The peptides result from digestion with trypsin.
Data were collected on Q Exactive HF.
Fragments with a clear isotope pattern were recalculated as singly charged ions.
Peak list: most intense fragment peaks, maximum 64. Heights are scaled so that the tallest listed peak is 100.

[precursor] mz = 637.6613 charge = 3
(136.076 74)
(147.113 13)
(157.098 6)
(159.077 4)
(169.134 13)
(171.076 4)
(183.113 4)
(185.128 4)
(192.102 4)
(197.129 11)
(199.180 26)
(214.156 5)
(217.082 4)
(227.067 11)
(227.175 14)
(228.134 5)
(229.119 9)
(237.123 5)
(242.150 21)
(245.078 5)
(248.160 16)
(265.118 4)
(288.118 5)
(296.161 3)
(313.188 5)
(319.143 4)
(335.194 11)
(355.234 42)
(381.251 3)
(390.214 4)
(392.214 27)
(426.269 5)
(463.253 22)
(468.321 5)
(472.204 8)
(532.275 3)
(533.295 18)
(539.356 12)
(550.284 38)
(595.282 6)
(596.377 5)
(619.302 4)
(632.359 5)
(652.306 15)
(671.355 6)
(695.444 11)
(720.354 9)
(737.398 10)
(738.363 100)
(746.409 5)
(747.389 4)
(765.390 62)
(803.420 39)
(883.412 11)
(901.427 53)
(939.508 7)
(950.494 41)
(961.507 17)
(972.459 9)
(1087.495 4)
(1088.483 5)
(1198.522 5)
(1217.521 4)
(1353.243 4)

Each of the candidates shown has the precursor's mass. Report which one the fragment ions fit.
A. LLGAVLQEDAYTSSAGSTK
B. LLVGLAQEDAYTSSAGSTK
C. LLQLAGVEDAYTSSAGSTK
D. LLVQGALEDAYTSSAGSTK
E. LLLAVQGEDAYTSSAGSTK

Option: C; peptide: LLQLAGVEDAYTSSAGSTK. Number of matched b and y ions: 14 for A, 13 for B, 17 for C, 13 for D and 13 for E.

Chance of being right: 0.99
Peak assignments:
- 136.076: imm(Y)
- 147.113: y(1)
- 157.098: int GV
- 159.077: int SA
- 185.128: int LA
- 199.180: a(2)
- 214.156: int LQ-CO
- 217.082: int ED-CO
- 227.067: int ED-H2O
- 227.175: b(2)
- 228.134: int AGV
- 229.119: int VE
- 237.123: int YT-CO
- 242.150: int LQ
- 245.078: int ED
- 248.160: y(2)
- 265.118: int YT
- 313.188: int QLA
- 335.194: y(3)
- 355.234: b(3)
- 392.214: y(4)
- 426.269: int LQLA
- 463.253: y(5)
- 468.321: b(4)
- 532.275: y(6)-H2O
- 539.356: b(5)
- 550.284: y(6)
- 596.377: b(6)
- 619.302: y(7)-H2O
- 695.444: b(7)
- 720.354: y(8)-H2O
- 738.363: y(8)
- 883.412: y(9)-H2O
- 901.427: y(9)
- 939.508: b(9)
- 972.459: y(10)
- 1087.495: y(11)
- 1198.522: y(12)-H2O